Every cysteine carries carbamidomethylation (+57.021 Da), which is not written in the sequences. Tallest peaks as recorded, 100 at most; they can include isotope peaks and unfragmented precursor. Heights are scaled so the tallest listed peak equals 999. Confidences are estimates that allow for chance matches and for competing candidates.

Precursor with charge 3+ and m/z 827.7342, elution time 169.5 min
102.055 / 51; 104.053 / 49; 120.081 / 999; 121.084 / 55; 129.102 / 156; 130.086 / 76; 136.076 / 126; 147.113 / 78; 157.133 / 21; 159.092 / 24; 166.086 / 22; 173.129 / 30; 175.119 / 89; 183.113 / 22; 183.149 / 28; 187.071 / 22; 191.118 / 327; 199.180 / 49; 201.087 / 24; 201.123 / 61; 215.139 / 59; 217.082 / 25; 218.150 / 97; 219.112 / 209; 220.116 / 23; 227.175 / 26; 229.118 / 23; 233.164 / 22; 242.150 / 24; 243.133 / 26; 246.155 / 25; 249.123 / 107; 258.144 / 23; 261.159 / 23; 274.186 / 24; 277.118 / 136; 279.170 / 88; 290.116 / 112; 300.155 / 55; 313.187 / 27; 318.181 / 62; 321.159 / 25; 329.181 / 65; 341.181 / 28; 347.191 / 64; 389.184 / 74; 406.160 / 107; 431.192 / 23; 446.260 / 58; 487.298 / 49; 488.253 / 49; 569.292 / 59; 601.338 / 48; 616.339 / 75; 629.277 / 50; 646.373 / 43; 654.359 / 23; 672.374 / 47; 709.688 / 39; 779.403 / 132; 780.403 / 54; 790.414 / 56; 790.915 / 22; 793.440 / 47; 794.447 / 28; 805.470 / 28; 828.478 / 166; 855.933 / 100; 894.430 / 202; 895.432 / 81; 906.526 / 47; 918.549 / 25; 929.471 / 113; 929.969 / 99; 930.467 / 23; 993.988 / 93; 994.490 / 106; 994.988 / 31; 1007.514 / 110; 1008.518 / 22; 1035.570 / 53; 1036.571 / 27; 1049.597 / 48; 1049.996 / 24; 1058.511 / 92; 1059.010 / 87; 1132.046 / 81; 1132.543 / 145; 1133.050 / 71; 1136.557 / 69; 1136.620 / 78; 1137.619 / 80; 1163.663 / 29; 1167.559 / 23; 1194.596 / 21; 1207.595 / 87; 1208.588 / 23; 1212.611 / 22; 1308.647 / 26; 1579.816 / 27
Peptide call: FAFEEFMTDEAKELFTVVEAK
Conf.: 99%
Mods: none | Calculated mass: 2480.1821 Da | Error: -0.5 ppm | Share of listed intensity explained: 62% | Cleavages seen: 16 of 20 | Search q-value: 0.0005 | Residues the ladder does not order: T8-A11, T16-V17
Assigned peaks: 147.113 y(1), 218.150 y(2), 347.191 y(3), 446.260 y(4), 646.373 y(6), 793.440 y(7), 906.526 y(8), 1035.570 y(9), 1163.663 y(10), 1579.816 y(14), 790.414 y(14)(2+), 855.933 y(15)(2+), 929.471 y(16)(2+), 993.988 y(17)(2+), 1058.511 y(18)(2+), 1132.046 y(19)(2+), 1167.559 y(20)(2+), 219.112 b(2), 129.102 y(1)-H2O, 130.086 y(1)-NH3, 201.123 y(2)-NH3, 329.181 y(3)-H2O, 1049.996 y(18)-NH3(2+), 191.118 a(2), 201.087 EA internal, 215.139 EL-CO internal, 217.082 TD internal, 229.118 VE internal, 233.164 LF-CO internal, 243.133 EL internal, 249.123 FT internal, 258.144 KE internal, 261.159 LF internal, 277.118 FE internal, 300.155 VEA internal, 406.160 FEE internal, 102.055 Imm-E, 104.053 Imm-M, 120.081 Imm-F, 121.084 Imm-F iso1, 220.116 b(2) iso1, 790.915 y(14)(2+) iso1, 794.447 y(7) iso1, 929.969 y(16)(2+) iso1, 930.467 y(16)(2+) iso2, 994.490 y(17)(2+) iso1, 994.988 y(17)(2+) iso2, 1036.571 y(9) iso1, 1059.010 y(18)(2+) iso1, 1132.543 y(19)(2+) iso1, 1133.050 y(19)(2+) iso2

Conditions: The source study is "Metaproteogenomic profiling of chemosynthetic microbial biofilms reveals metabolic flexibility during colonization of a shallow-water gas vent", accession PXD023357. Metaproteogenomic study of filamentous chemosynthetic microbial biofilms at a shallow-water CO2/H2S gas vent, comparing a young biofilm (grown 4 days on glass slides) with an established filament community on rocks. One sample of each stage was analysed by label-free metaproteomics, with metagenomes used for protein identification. Protease used: trypsin.